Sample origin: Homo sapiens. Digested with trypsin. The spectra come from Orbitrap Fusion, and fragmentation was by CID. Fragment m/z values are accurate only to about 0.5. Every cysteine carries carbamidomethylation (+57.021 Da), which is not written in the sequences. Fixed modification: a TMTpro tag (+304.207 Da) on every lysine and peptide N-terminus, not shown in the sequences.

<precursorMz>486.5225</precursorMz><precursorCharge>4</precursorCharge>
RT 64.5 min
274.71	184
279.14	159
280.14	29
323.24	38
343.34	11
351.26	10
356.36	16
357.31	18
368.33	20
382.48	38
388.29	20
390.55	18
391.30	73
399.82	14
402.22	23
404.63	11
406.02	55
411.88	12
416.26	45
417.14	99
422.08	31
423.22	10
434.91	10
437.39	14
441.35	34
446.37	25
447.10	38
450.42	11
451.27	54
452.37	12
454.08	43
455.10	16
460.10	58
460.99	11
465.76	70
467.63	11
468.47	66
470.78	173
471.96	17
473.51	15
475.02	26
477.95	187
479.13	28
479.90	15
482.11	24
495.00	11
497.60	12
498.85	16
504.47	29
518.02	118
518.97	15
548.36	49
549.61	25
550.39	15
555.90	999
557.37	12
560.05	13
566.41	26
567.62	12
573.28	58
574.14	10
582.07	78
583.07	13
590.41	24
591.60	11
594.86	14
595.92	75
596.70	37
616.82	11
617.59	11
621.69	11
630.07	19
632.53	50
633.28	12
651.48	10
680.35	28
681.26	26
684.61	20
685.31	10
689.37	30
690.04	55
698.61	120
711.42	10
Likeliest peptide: TCNTQVHLHPK
How sure: 0.99
Mods: only the fixed ones | Precursor mass error: -4.9 ppm | Protein match: Ubiquitin carboxyl-terminal hydrolase CYLD (CYLD, Q9NQC7) | Protein's organism: Homo sapiens | Residues the ladder does not order: T1-C2, T4-Q5, V6-H9
Fragment matches:
mz,ion
274.71,y2^2
451.27,y1
452.37,y1 M+1
518.02,y6^2
548.36,y2
566.41,b2
680.35,b3
698.61,b9^2